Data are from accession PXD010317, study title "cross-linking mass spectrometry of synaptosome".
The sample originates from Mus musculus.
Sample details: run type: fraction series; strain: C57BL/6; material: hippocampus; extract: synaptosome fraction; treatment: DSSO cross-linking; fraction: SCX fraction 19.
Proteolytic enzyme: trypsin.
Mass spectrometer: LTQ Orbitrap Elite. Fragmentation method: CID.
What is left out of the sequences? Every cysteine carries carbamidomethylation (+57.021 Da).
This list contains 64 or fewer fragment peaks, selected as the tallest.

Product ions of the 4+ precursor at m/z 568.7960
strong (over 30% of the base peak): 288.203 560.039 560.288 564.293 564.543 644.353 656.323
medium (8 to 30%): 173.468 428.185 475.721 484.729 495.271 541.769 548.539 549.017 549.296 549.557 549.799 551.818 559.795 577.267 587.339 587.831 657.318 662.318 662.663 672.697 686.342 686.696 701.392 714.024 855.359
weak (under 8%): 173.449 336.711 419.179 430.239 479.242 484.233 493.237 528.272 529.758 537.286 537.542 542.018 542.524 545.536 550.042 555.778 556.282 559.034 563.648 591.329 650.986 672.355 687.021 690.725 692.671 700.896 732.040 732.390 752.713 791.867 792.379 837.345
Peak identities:
* 644.35 = y(11)++
* 564.54 = p-NH3++++
* 564.29 = p-H2O++++
* 288.20 = y(2)
* 428.19 = b(7)-NH3++
* 855.36 = b(7)-NH3
* 551.82 = y(9)++
* 495.27 = y(8)++
* 577.27 = b(10)-NH3++
* 701.39 = y(12)++ 13C
* 484.73 = b(8)-NH3++
* 700.90 = y(12)++
* 336.71 = y(5)++
* 591.33 = y(15)+++
* 493.24 = b(8)++
* 484.23 = b(8)-H2O++
* 672.36 = y(17)+++
Rank 1: QEQDRNTLNALTSELRDLR
Probability correct: 0.99
Alternatives: nothing close
Chemical formula: C92H158N32O35
Precursor mass error: -0.8 ppm
Explained intensity: 45%
Cleavages seen: 8 of 18
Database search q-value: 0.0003
Protein: Rootletin (Crocc, Q8CJ40)
Residues: 1104-1122
Species: Mus musculus
Precursor neutral mass: 2271.155 Da
Order taken from the database: Q1-E2, Q3-D4, R5-T7, N9-A10, T12-E14, L15-D17, L18-R19